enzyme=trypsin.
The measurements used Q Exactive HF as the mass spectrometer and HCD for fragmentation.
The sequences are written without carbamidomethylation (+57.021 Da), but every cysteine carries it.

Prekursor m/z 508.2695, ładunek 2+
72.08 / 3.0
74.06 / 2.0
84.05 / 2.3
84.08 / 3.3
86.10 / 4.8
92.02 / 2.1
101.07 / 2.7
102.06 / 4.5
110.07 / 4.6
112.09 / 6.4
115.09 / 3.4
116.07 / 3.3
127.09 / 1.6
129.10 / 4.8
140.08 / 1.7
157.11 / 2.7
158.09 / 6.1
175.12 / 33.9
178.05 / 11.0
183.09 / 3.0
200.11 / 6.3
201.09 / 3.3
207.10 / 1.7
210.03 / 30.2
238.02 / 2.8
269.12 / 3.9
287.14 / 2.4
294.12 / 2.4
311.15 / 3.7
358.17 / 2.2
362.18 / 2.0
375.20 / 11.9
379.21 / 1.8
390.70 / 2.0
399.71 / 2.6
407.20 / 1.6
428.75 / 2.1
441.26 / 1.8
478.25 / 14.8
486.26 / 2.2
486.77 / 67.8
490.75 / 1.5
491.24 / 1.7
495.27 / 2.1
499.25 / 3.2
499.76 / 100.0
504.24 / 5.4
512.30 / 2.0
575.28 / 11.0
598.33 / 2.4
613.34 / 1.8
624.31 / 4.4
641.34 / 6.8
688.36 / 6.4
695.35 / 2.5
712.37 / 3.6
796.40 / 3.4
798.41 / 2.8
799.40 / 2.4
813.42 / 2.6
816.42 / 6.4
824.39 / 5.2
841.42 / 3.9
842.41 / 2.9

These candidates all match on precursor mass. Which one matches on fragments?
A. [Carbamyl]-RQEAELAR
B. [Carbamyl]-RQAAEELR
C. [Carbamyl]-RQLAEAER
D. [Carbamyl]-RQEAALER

[Carbamyl]-RQLAEAER, option C. The number of matched b and y ions is 5 for A, 5 for B, 12 for C and 6 for D.

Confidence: probable
Explained peaks:
parent-NH3^2: 499.76
y1: 175.12
y3: 375.20
y5: 575.28
b5: 641.34
y6: 688.36
immonium R-NH3: 112.09
y7: 816.42
b1: 200.11
y1-NH3: 158.09
y4: 504.24
b7-NH3: 824.39
immonium L/I: 86.10
immonium E: 102.06
b5-NH3: 624.31
b7: 841.42
b2-NH3: 311.15
b6: 712.37
int AE: 201.09
y7-H2O: 798.41
immonium Q: 101.07
y1-H2O: 157.11
a7: 813.42
y7-H2O^2: 399.71
b6-NH3: 695.35
y2-NH3: 287.14
y7-NH3: 799.40
immonium E-H2O: 84.05
y3-NH3: 358.17
b4-NH3: 495.27
b4: 512.30
b3: 441.26
a5: 613.34